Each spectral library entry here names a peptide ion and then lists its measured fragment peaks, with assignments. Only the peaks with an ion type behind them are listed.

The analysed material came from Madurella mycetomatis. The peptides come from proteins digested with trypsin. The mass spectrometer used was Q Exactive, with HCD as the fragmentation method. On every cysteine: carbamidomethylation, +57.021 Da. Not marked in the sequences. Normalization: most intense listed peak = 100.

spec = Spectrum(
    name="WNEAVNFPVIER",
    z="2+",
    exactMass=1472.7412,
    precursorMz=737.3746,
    mz_values=[159.092, 169.134, 173.093, 175.119, 197.129, 201.087, 215.139, 226.081, 243.134, 244.091, 284.104, 285.157, 301.127, 310.211, 315.131, 430.174, 439.253, 458.239, 484.180, 596.339, 613.370, 760.437, 874.476, 973.546, 1044.585, 1173.624, 1287.653],
    intensity_values=[93, 20, 17, 52, 41, 15, 33, 18, 17, 15, 73, 15, 16, 15, 30, 17, 18, 18, 26, 34, 97, 43, 100, 81, 64, 48, 28],
    ann=["imm(W)", "int(PV-CO)", "int(EA-CO)", "y1", "int(PV)", "int(EA)", "int(IE-CO)", "int(NE-H2O)", "int(IE)", "int(NE)", "b2-NH3", "int(AVN)", "b2", "int(PVI)", "int(NEA)", "b3", "int(PVIE)", "int(VNFP)", "b4-NH3", "y5-NH3", "y5", "y6", "y7", "y8", "y9", "y10", "y11"]
)
Confidence in the match: secure

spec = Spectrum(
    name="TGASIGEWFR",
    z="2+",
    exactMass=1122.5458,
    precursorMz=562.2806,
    mz_values=[141.065, 158.092, 159.076, 159.091, 171.113, 173.128, 175.119, 183.113, 187.071, 198.087, 201.123, 212.103, 216.098, 230.113, 240.134, 258.144, 299.135, 305.161, 316.130, 317.147, 322.187, 334.153, 373.150, 387.188, 491.239, 508.266, 619.297, 637.307, 676.322, 677.305, 694.331, 807.415, 876.430, 894.446, 947.467, 965.483, 1022.505],
    intensity_values=[3, 5, 69, 24, 2, 14, 22, 2, 3, 4, 4, 4, 5, 16, 2, 2, 22, 15, 1, 6, 7, 2, 8, 1, 10, 25, 2, 8, 2, 4, 100, 28, 3, 45, 2, 16, 12],
    ann=["b2-H2O", "y1-NH3", "b2", "imm(W)", "int(IG)", "int(SI-CO)", "y1", "int(SI-H2O)", "int(GE)", "int(GAS-H2O)", "int(SI)", "b3-H2O", "int(GAS)", "b3", "int(SIG-H2O)", "int(SIG)", "b4-H2O", "y2-NH3", "int(EW)", "b4", "y2", "int(WF)", "int(GEW)", "int(SIGE)", "y3-NH3", "y3", "y4-H2O", "y4", "y5-H2O", "y5-NH3", "y5", "y6", "y7-H2O", "y7", "y8-H2O", "y8", "y9"]
)
Confidence in the match: secure

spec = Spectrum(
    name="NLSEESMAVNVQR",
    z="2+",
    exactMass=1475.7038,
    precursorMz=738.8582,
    mz_values=[175.119, 199.072, 200.139, 211.108, 217.082, 228.134, 285.154, 297.155, 516.289, 615.359, 686.394, 817.427, 904.469, 1033.499, 1162.553, 1232.559, 1249.583],
    intensity_values=[35, 11, 100, 29, 19, 48, 13, 16, 39, 29, 46, 36, 74, 67, 30, 23, 88],
    ann=["y1", "int(SE-H2O)", "a2", "b2-NH3", "int(SE)", "b2", "int(AVN)", "b3-H2O", "y4", "y5", "y6", "y7", "y8", "y9", "y10", "y11-NH3", "y11"]
)
Confidence in the match: secure

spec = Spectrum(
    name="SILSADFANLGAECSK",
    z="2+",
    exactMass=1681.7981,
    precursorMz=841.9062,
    mz_values=[147.112, 159.077, 173.129, 183.113, 201.124, 234.144, 394.175, 651.277, 878.405, 949.442],
    intensity_values=[16, 17, 100, 21, 88, 33, 38, 53, 33, 32],
    ann=["y1", "int(SA)", "a2", "b2-H2O", "b2", "y2", "y3", "y6", "y8", "y9"]
)
Confidence in the match: secure